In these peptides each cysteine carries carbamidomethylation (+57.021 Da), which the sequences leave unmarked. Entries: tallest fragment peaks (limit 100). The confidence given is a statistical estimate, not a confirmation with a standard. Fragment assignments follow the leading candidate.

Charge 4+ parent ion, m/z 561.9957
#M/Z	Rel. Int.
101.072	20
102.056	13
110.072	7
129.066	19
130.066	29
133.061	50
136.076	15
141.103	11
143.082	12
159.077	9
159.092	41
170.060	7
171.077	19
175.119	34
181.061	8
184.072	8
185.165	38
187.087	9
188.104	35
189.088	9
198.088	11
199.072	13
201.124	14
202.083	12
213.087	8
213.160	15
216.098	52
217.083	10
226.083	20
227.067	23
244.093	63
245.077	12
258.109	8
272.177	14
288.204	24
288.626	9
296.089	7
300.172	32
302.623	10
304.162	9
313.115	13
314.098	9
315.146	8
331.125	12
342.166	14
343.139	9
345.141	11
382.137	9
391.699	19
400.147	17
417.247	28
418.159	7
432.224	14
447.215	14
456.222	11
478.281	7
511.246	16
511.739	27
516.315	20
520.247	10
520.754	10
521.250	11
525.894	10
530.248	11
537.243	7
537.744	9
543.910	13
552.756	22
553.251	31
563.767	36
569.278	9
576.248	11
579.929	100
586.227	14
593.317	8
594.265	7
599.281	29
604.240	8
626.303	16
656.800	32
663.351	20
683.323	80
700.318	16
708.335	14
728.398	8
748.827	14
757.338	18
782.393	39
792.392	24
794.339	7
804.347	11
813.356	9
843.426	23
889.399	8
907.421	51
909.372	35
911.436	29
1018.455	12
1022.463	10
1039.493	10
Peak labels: 175.12 -> y1, 304.16 -> y2, 432.22 -> y3, 569.28 -> y4, 626.30 -> y5, 683.32 -> y6, 342.17 -> y6^2+, 782.39 -> y7, 391.70 -> y7^2+, 911.44 -> y8, 456.22 -> y8^2+, 1039.49 -> y9, 520.25 -> y9^2+, 563.77 -> y10^2+, 599.28 -> y11^2+, 656.80 -> y12^2+, 700.32 -> y13^2+, 757.34 -> y14^2+, 244.09 -> b2, 331.13 -> b3, 418.16 -> b4, 604.24 -> b5, 447.22 -> y8-18^2+, 1022.46 -> y9-17, 511.25 -> y9-18^2+, 511.74 -> y9-17^2+, 748.83 -> y14-17^2+, 226.08 -> b2-18, 227.07 -> b2-17, 313.12 -> b3-18, 314.10 -> b3-17, 400.15 -> b4-18, 586.23 -> b5-18, 216.10 -> a2, 159.08 -> internal-AS, 184.07 -> internal-NS-18, 202.08 -> internal-NS, 258.11 -> internal-QE, 315.15 -> internal-WQ, 345.14 -> internal-SQE, 101.07 -> Q immonium, 102.06 -> E immonium, 110.07 -> H immonium, 159.09 -> W immonium
Proposed peptide: DQSSWQNSDASQEVGGHQER - almost certain
Chemical formula: C89H133N31O38 | Intensity explained: 47% | Bond coverage: 18 of 19 | Species: Homo sapiens | Order taken from the database: D1-Q2

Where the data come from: This sample is of Homo sapiens origin. Conditions of this sample: material: colorectal tissue, microdissected cells (FFPE); clinical group: adenoma. The enzyme used for digestion was trypsin. Ions fragmented via HCD.